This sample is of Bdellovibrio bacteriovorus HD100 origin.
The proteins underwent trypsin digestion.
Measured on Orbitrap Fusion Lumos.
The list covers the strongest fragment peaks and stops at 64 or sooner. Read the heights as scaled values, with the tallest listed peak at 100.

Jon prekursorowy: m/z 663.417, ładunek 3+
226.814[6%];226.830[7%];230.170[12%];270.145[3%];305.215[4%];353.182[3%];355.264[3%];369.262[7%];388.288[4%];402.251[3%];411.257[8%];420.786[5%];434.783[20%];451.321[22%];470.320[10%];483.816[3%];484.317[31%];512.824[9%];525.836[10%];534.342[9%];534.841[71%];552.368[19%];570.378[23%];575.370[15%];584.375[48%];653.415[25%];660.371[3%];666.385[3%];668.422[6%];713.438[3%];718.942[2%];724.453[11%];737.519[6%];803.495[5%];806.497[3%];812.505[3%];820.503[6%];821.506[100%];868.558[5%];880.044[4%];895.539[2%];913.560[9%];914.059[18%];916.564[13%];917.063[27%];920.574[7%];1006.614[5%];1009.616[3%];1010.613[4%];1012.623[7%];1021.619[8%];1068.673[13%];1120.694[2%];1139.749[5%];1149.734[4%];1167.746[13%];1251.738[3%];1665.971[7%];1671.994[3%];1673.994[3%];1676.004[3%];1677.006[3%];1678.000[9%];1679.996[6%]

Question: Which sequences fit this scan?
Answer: (tmtpro)-K(tmtpro)MVTVPATTK(tmtpro) (99%)

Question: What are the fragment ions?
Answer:
y1 +K(tmtpro)	451.32
y2 +T	552.37
y3 +T	653.42
y4 +A	724.45
y5 +P	821.51
y5²⁺	411.26
y6 +V	920.57
y7 +T	1021.62
y8 +V	1120.69
y9 +M	1251.74
b1 +(tmtpro)-K(tmtpro)	737.52
b1²⁺	369.26
b2 +M	868.56
b2²⁺	434.78
b3²⁺ +V	484.32
b4 +T	1068.67
b4²⁺	534.84
b5 +V	1167.75
b5²⁺	584.38
b7²⁺ +PA	668.42
b8²⁺ +T	718.94
y5-H2O	803.50
y5-H2O²⁺	402.25
b4-H2O²⁺	525.84
b5-H2O	1149.73
b5-H2O²⁺	575.37
a5	1139.75
internal-PAT	270.15
tag ion	305.22

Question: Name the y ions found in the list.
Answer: y1, y2, y3, y4, y5, y6, y7, y8 and y9.

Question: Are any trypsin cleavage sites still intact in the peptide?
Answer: Number missed: 1, directly after K1.

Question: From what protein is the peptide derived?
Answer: Uncharacterized protein (Bd1904, Q6MLV0), residues 107 to 116.

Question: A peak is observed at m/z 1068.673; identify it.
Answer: Peak m/z 1068.673 -> b4: the first 4 residues (KMVT), charge 1+.